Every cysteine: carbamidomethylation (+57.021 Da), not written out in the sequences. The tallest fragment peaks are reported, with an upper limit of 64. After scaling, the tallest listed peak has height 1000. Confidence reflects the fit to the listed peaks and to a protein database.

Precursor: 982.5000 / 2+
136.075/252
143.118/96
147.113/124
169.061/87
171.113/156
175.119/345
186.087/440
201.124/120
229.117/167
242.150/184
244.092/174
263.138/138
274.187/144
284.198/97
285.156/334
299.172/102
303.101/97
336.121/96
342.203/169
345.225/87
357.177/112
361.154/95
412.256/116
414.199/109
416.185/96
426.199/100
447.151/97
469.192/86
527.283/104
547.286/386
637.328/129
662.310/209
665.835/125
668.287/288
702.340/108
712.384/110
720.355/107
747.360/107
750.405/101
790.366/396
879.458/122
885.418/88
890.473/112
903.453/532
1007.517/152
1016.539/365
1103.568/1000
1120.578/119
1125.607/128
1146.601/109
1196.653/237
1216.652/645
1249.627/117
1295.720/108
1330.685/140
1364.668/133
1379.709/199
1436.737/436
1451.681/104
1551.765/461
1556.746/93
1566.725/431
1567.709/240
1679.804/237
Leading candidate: IGIQDGYLSLLQDSGEVR with an M+1 precursor
Certainty: highly likely, 90%
Mods: none; Formula: C85H139N23O30; Explained intensity: 56%; Cleavages seen: 14 of 17; Organism: Homo sapiens
Peak assignments:
mz,ion
136.075,Y immonium
143.118,a_2
171.113,b_2
175.119,y_1
201.124,internal LS
229.117,internal EV
242.150,internal IQ
244.092,internal QD
274.187,y_2
284.198,b_3
299.172,internal GIQ
336.121,internal DGY
357.177,internal IQD
412.256,b_4
414.199,internal GIQD
527.283,b_5
547.286,y_5
662.310,y_6
747.360,b_7
790.366,y_7
903.453,y_8
1016.539,y_9
1103.568,y_10
1216.652,y_11
1379.709,y_12
1436.737,y_13
1551.765,y_14

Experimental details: The analysed material came from Homo sapiens. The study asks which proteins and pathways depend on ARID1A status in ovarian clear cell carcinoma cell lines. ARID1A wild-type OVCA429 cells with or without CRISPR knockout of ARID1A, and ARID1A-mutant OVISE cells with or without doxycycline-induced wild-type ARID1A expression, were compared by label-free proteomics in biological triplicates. Sample details: strain: OVISE; material: cultured cells; genotype: ARID1A mutant with tet-inducible wild-type ARID1A; treatment: doxycycline (ARID1A induction); dose: 1 µg/ml; time: 96 h; medium: RPMI 1640 with 10% fetal calf serum. The data were collected using HCD fragmentation.